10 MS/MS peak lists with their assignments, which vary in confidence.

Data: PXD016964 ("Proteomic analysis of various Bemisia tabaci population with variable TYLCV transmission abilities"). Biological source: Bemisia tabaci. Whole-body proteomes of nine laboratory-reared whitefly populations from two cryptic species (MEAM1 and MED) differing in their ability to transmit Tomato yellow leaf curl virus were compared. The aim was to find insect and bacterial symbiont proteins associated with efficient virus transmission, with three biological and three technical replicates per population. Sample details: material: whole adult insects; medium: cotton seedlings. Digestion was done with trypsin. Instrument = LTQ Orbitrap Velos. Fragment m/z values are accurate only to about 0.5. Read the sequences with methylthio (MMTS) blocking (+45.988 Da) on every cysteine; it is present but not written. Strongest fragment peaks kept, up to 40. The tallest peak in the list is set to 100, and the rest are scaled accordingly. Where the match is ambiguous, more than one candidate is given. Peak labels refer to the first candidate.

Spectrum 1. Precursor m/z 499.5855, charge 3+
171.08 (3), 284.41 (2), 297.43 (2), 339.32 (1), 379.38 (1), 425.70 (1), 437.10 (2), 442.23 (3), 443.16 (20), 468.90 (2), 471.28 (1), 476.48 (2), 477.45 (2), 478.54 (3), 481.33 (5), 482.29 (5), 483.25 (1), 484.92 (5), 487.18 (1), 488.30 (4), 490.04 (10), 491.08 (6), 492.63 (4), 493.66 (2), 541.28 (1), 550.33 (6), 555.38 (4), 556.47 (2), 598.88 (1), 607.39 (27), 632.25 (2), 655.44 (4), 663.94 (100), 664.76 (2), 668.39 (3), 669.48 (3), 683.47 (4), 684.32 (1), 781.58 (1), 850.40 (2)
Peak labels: y8²⁺ at 550.33 | y10²⁺ +LN at 663.94 | y10³⁺ at 443.16 | b2 +GI at 171.08 | y9²⁺ or b6-H2O at 607.39
Peptide matches:
1. GILNLNDHQMWR	95%
Chemical formula: C65H101N21O18S
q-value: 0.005

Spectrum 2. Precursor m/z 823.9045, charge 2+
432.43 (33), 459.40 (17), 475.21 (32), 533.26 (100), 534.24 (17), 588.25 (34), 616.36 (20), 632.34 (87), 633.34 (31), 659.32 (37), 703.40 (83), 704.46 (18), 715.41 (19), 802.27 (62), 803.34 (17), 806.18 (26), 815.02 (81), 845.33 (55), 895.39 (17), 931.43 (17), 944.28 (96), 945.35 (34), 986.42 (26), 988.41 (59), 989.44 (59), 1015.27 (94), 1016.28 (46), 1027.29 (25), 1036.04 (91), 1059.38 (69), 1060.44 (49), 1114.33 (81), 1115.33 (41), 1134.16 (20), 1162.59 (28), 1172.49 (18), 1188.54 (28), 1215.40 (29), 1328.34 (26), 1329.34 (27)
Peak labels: no assignments
Peptide matches: not identified

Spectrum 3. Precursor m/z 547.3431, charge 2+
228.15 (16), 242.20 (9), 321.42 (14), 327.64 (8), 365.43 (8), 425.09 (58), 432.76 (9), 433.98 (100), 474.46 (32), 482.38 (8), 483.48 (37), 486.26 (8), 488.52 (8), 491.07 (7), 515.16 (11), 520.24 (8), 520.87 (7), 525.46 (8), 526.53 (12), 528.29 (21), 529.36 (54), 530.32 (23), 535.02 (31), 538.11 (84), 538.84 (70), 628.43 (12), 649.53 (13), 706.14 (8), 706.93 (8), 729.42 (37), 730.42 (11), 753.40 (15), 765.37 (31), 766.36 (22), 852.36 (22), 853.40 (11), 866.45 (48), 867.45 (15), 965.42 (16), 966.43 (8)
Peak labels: y5 at 515.16 | y6 +L at 628.43 | y7 +T at 729.42 | y7²⁺ at 365.43 | y8 +H at 866.45 | y8²⁺ at 433.98 | y9 +V at 965.42 | y9²⁺ at 483.48 | b2 +KV at 228.15 | b9²⁺ or y9-H2O²⁺ at 474.46 | precursor-H2O²⁺ at 538.11 | y7 isotope at 730.42 | y8 isotope at 867.45 | y9 isotope at 966.43
Peptide matches:
1. KVHTLLTGPK	60%

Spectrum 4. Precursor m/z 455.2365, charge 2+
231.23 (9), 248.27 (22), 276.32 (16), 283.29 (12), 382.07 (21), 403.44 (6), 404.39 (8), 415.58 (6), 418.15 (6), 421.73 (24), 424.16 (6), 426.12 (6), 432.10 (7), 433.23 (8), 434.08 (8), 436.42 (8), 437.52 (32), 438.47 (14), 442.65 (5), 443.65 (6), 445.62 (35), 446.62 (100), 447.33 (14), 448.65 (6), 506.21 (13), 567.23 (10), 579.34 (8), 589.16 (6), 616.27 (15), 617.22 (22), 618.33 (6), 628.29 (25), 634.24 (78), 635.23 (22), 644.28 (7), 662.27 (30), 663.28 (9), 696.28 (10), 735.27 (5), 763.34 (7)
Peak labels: y4 at 506.21 | y5 +Q at 634.24 | b2 +FK at 276.32 | b3 +Q at 404.39 | b5 +EE at 662.27 | b6 +T at 763.34 | y2-NH3 at 231.23 | y5-H2O at 616.27 | y5-NH3 at 617.22 | b5-H2O at 644.28 | y2 or a2 at 248.27 | y6²⁺ or b6²⁺ at 382.07 | precursor-H2O²⁺ at 446.62 | y5-NH3 isotope at 618.33 | y5 isotope at 635.23 | b5 isotope at 663.28
Peptide matches:
1. FKQEETK	65%

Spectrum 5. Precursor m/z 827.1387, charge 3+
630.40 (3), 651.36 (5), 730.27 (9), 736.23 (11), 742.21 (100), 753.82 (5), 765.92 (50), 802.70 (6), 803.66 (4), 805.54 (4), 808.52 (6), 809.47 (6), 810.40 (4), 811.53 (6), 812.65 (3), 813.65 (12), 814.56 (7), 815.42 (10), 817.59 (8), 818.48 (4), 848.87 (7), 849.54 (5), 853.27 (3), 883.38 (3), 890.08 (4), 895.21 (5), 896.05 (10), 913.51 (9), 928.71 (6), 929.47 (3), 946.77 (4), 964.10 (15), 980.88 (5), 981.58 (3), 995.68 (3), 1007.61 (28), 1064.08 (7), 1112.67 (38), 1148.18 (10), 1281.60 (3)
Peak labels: y15²⁺ at 813.65 | y17²⁺ +EA at 913.51 | y18²⁺ +T at 964.10 | y19²⁺ +S at 1007.61 | y20²⁺ +L at 1064.08 | y21²⁺ +P at 1112.67 | y21³⁺ at 742.21 | y22²⁺ +A at 1148.18 | y22³⁺ at 765.92 | y21-H2O³⁺ at 736.23
Peptide matches:
1. IAAPLSTEAPLIQDSLKDVTVGLK	90%
Chemical formula: C111H191N27O36
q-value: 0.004

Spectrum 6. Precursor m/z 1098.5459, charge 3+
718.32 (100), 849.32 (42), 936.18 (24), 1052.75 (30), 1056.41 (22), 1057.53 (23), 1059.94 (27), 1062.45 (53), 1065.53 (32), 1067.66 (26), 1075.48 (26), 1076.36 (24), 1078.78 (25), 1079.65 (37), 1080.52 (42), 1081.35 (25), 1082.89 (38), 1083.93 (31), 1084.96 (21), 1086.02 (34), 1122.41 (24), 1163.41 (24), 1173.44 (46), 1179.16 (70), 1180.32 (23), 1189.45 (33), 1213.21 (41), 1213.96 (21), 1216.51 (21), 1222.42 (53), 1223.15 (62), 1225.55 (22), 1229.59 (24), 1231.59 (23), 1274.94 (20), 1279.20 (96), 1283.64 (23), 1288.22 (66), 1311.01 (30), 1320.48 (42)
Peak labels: no assignments
Peptide matches: no peptide assigned

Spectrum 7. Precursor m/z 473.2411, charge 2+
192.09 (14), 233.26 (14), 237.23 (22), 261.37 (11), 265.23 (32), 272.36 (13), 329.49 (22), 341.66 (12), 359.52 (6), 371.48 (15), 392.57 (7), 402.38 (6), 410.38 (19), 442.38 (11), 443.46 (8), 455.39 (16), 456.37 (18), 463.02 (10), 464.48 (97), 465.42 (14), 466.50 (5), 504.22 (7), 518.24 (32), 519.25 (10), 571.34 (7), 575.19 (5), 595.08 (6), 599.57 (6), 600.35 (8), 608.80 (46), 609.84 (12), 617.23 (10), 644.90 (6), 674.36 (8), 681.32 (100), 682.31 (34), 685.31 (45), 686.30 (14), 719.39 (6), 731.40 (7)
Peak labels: y2 +PR at 272.36 | y3 +V at 371.48 | y4 +F at 518.24 | y5 +Y at 681.32 | b2 +YT at 265.23 | b4 +YF at 575.19 | b5 +V at 674.36 | b3-H2O at 410.38 | a2 at 237.23 | precursor-H2O²⁺ at 464.48 | y4 isotope at 519.25 | y5 isotope at 682.31
Peptide matches:
1. YTYFVPR	40%

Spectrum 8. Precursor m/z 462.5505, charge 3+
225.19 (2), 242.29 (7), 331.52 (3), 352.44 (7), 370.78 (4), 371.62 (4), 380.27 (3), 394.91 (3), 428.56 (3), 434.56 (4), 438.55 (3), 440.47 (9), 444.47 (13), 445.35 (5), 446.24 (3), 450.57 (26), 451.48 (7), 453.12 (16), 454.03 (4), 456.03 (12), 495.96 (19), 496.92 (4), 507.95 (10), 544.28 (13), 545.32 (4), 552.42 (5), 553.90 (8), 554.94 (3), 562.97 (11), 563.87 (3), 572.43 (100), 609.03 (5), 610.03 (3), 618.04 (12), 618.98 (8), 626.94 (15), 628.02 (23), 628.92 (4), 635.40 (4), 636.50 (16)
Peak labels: no assignments
Peptide matches: no reliable match

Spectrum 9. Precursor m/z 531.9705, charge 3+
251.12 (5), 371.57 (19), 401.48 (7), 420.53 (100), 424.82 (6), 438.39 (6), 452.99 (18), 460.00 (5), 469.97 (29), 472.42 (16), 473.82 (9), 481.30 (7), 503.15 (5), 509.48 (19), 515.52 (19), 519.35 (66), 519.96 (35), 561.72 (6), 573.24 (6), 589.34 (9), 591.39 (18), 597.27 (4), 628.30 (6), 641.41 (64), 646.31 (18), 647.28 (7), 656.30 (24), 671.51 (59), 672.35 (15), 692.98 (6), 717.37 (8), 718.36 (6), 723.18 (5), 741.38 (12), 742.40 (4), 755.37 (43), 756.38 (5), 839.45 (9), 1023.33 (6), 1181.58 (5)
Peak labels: no assignments
Peptide matches: not identified

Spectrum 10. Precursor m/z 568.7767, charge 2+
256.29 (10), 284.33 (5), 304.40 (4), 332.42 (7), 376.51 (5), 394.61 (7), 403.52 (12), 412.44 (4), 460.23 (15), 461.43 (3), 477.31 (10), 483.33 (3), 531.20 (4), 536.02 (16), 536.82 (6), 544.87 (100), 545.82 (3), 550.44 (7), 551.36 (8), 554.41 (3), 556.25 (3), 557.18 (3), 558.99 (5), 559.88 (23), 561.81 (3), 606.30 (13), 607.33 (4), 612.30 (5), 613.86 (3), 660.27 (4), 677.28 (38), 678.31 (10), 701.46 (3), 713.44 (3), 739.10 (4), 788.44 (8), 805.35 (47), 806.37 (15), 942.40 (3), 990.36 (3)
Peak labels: y4 at 477.31 | y5 +E at 606.30 | y7²⁺ +AE at 403.52 | b5 at 531.20 | b6 +E at 660.27 | b9 +TTK at 990.36 | y4-NH3 at 460.23 | y7-H2O at 788.44 | precursor-H2O²⁺ at 559.88 | y5 isotope at 607.33
Peptide matches:
1. SENAEETTKK	70%